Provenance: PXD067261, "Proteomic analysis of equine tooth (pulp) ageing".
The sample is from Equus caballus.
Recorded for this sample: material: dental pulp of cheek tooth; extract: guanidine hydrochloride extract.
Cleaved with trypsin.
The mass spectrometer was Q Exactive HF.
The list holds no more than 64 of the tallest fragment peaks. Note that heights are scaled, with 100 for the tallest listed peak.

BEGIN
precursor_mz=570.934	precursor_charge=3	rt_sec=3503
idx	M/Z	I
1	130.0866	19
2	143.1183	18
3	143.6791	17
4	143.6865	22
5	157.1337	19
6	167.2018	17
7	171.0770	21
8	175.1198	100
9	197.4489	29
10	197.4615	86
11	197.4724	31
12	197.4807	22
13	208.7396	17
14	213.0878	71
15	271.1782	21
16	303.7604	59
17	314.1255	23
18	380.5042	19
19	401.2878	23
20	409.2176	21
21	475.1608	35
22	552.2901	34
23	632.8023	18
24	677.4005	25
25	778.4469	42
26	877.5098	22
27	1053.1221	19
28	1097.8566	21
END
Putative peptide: C[+57.0215]EGQM[+15.9949]PDVTFELLR - 0.90
Chemical formula: C72H115N19O25S2
Share of listed intensity explained: 31%
Source protein: Alpha-1-B glycoprotein (A1BG, F6VJR6)
Location: 433-446
Protein's organism: Equus caballus
What each peak is: 175.1198: y1, 778.4469: y6, 475.1608: b4, 677.4005: y5, 401.2878: y3, 877.5098: y7, 271.1782: y2-NH3